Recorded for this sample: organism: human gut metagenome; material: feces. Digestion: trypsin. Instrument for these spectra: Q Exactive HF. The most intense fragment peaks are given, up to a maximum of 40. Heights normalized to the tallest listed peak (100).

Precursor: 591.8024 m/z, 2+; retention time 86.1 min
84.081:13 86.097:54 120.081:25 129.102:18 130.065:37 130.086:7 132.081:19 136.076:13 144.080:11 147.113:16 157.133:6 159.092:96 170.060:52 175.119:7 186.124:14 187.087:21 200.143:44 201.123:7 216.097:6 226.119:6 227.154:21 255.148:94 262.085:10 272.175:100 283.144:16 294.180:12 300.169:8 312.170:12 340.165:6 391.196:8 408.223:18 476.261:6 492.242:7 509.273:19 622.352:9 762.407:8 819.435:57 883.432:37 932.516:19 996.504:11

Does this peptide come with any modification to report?
Yes, it is modified: oxidation on M5.

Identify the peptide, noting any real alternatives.
WLGGM(ox)LTNFK
Assignment confidence: secure, 99%
Other contenders: none

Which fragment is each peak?
84.081 is K-NH3 immonium; 86.097 is L/I immonium; 120.081 is F immonium; 129.102 is y1-H2O; 130.086 is y1-NH3; 147.113 is y1; 159.092 is W immonium; 216.097 is int TN; 262.085 is int GGM(ox); 272.175 is a2; 294.180 is y2; 300.169 is b2; 391.196 is y3-NH3; 408.223 is y3; 492.242 is y4-NH3; 509.273 is y4; 622.352 is y5; 762.407 is y7-CH4SO; 819.435 is y8-CH4SO; 883.432 is y8; 932.516 is y9-CH4SO

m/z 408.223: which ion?
m/z 408.223 represents y3, namely the last 3 residues (NFK), charge 1+.

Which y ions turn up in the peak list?
y1, y2, y3, y4, y5 and y8.